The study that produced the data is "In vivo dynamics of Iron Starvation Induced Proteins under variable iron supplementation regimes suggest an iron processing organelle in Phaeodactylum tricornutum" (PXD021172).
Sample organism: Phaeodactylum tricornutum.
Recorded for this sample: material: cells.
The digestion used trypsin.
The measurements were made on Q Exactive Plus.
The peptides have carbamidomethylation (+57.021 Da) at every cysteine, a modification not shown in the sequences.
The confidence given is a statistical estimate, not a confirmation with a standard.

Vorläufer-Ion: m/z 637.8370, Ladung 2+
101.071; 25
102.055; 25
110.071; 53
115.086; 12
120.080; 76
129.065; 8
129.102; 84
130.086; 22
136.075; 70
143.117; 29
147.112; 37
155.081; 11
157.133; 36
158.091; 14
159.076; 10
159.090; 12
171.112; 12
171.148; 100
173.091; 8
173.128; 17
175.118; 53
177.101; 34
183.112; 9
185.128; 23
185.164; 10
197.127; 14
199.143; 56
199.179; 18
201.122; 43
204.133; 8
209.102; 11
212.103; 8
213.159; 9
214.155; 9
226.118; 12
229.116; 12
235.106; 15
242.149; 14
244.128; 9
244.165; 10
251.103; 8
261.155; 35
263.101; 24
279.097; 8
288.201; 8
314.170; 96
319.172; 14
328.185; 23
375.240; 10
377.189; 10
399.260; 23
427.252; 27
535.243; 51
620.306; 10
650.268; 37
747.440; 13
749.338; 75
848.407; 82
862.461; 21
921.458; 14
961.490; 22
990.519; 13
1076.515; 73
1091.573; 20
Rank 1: VVDIVVDSESGR, probability 90%
Formula: C53H91N15O21
Monoisotopic mass: 1273.6514 Da
Intensity explained: 44%
Order not shown by the fragments: S8-E9, S10-G11
Ion assignments: imm E at 102.06 | y1-NH3 at 158.09 | a2 at 171.15 | y1 at 175.12 | b2 at 199.14 | b3 at 314.17 | y3 at 319.17 | int. VDI at 328.19 | a4 at 399.26 | b4 at 427.25 | y5 at 535.24 | y6 at 650.27 | y7 at 749.34 | y8 at 848.41 | y9 at 961.49 | y10 at 1076.52